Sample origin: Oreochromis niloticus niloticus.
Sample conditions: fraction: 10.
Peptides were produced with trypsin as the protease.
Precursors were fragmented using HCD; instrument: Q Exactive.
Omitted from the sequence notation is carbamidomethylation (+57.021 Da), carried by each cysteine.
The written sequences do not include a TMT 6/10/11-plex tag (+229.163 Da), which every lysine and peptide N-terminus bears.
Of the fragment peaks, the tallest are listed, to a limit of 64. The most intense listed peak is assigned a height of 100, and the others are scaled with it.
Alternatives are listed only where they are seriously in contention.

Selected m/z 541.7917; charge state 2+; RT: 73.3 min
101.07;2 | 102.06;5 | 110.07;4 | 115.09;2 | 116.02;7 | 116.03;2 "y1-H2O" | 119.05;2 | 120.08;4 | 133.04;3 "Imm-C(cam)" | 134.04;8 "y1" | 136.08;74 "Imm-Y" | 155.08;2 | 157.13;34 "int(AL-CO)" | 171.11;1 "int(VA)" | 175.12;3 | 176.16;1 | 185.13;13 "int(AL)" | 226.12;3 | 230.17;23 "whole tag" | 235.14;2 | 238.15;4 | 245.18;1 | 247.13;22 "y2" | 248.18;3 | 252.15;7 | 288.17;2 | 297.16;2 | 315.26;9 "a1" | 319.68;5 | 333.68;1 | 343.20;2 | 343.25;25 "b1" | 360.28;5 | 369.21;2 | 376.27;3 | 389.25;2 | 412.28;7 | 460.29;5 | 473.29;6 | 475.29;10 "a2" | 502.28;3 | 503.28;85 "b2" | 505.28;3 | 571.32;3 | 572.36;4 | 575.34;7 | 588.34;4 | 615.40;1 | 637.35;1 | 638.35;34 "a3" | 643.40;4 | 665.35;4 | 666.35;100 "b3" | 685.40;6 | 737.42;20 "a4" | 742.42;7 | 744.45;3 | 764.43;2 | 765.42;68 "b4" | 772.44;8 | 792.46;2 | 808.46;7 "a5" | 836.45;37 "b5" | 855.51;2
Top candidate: LCYVALD
Reliability: 98%
Other possibilities: none in contention
Modifications: only the fixed ones
Molecular formula: C46[13C]4H80N9[15N]O14S
Calculated mass: 1081.5681 Da
Mass error: +0.7 ppm
Intensity explained: 78%
Bond coverage: 6 of 6
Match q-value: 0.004
Measured neutral mass: 1081.569 Da
Specificity: one end was not made by the enzyme
Order not shown by the fragments: none